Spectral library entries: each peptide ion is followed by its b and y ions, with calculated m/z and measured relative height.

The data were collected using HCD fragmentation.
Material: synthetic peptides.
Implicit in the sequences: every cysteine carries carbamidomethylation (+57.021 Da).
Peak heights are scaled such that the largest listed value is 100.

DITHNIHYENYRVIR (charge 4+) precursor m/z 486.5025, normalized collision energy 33
175.119	13	y1+
229.118	11	b2+
288.203	3	y2+
387.271	4	y3+
410.743	10	y6++
416.209	1	b7++
417.219	13	y9+++
475.264	14	y7++
492.928	9	y11+++
538.615	67	y12+++
556.796	63	y8++
572.297	80	y13+++
581.268	7	b5+
625.325	56	y9++
681.867	37	y10++
694.352	4	b6+
738.889	100	y11++
807.418	1	y12++

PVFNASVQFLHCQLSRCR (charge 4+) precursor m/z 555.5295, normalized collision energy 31
175.119	7	y1+
197.128	39	b2+
344.197	7	b3+
372.843	7	y8+++
410.538	2	y9+++
458.240	7	b4+
459.561	3	y10+++
490.232	15	y7++
502.247	8	y11+++
529.277	16	b5+
535.270	9	y12+++
558.761	53	y8++
564.280	8	y13+++
587.959	14	y14+++
615.303	53	y9++
616.309	19	b6+
625.974	10	y15+++
674.996	25	y16+++
688.837	95	y10++
752.867	100	y11++
802.401	44	y12++
843.436	3	b8+
845.917	68	y13++
881.435	73	y14++
938.457	51	y15++
1011.991	7	y16++

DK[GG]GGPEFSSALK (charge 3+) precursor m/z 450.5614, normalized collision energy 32
147.113	41	y1+
208.100	3	b3++
236.611	3	b4++
260.197	29	y2+
326.687	3	y6++
331.234	17	y3+
358.172	15	b2+
415.194	11	b3+
418.266	38	y4+
439.735	11	y8++
472.215	48	b4+
505.298	100	y5+
569.268	6	b5+
652.366	82	y6+
698.310	33	b6+
781.409	21	y7+
845.379	4	b7+
878.462	3	y8+
992.505	4	y10+

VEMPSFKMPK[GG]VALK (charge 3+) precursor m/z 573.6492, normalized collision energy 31
147.113	10	y1+
229.118	64	b2+
260.197	4	y2+
331.234	4	y3+
360.159	3	b3+
385.250	4	y6++
430.302	2	y4+
450.770	1	y7++
514.818	4	y8++
588.352	7	y9++
631.868	12	y10++
680.394	100	y11++
745.915	54	y12++
769.493	26	y6+
810.436	21	y13++
900.534	14	y7+
1028.629	6	y8+
1175.697	3	y9+
1262.729	2	y10+

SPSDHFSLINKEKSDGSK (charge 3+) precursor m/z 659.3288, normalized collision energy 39
147.113	100	y1+
185.092	38	b2+
234.145	20	y2+
291.166	53	y3+
336.143	17	b6++
406.193	20	y4+
493.225	62	y5+
496.754	15	y9++
524.210	23	b5+
553.296	8	y10++
621.320	47	y6+
671.278	16	b6+
750.363	36	y7+
758.310	29	b7+
795.418	12	y14++
843.410	12	b15++
871.394	31	b8+
878.458	30	y8+
992.501	24	y9+
1105.585	12	y10+

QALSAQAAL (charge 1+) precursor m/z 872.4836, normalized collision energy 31
132.102	4	y1+
200.103	100	b2+
274.176	9	y3+
313.187	87	b3+
400.219	52	b4+
402.235	22	y4+
471.256	62	b5+
473.272	11	y5+
599.315	31	b6+
670.352	29	b7+
741.389	20	b8+

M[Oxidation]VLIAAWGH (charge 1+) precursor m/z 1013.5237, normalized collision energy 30
156.077	38	y1+
213.098	56	y2+
247.111	40	b2+
360.195	72	b3+
399.178	100	y3+
470.215	53	y4+
473.279	19	b4+
541.252	71	y5+
544.316	28	b5+
858.454	19	b8+

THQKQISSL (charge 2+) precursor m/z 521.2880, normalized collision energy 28
110.071	3	imm. H
132.102	13	y1+
219.134	44	y2+
239.114	100	b2+
306.166	19	y3+
367.172	20	b3+
368.709	14	b6++
412.225	20	b7++
419.250	2	y4+
455.741	27	b8++
470.764	52	y8++
495.267	13	b4+
547.309	6	y5+
623.326	21	b5+
675.404	20	y6+
736.410	48	b6+
803.462	68	y7+
823.442	24	b7+
910.474	7	b8+

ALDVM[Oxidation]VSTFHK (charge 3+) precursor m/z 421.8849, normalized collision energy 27
147.113	17	y1+
185.128	52	b2+
284.172	28	y2+
300.155	12	b3+
310.164	3	y5++
359.698	1	y6++
399.224	7	b4+
431.240	14	y3+
433.215	79	y7++
482.750	40	y8++
532.288	30	y4+
540.263	87	y9++
546.259	7	b5+
596.805	23	y10++
619.320	100	y5+
645.328	2	b6+
718.388	83	y6+
865.424	56	y7+
964.492	3	y8+
1079.519	2	y9+